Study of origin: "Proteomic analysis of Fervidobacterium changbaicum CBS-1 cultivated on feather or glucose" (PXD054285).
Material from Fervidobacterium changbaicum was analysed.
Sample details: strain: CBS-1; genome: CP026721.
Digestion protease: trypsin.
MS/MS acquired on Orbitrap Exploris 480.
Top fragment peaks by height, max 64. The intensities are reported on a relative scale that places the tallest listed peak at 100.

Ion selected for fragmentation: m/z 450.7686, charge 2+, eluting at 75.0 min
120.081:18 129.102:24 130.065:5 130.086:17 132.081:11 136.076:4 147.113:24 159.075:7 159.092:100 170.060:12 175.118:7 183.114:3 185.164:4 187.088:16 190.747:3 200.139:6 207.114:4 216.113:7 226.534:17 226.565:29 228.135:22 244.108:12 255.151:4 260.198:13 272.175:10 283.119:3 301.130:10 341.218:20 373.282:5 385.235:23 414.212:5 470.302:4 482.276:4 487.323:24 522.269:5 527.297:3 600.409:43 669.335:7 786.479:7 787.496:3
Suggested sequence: GGWINLIK
P(correct): 0.99
Molecular formula: C43H69N11O10
Monoisotopic mass: 899.5229 Da
Share of listed intensity explained: 68%
Bond coverage: 6 of 7
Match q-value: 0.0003
Organism: Fervidobacterium changbaicum
Matched peaks:
120.081 18 ?
129.102 24 y1-H2O
130.065 5 ?
130.086 17 y1-NH3
132.081 11 ?
136.076 4 ?
147.113 24 y1
159.075 7 ?
159.092 100 immonium W
170.060 12 ?
175.118 7 ?
183.114 3 ?
185.164 4 ?
187.088 16 ?
190.747 3 ?
200.139 6 internal IN-CO
207.114 4 ?
216.113 7 internal GW-CO
226.534 17 ?
226.565 29 ?
228.135 22 internal IN
244.108 12 internal GW
255.151 4 ?
260.198 13 y2
272.175 10 ?
283.119 3 b3-H2O
301.130 10 b3
341.218 20 internal INL
373.282 5 y3
385.235 23 y6-NH3++
414.212 5 b4
470.302 4 y4-NH3
482.276 4 ?
487.323 24 y4
522.269 5 ?
527.297 3 internal WINL
600.409 43 y5
669.335 7 ?
786.479 7 y6
787.496 3 ?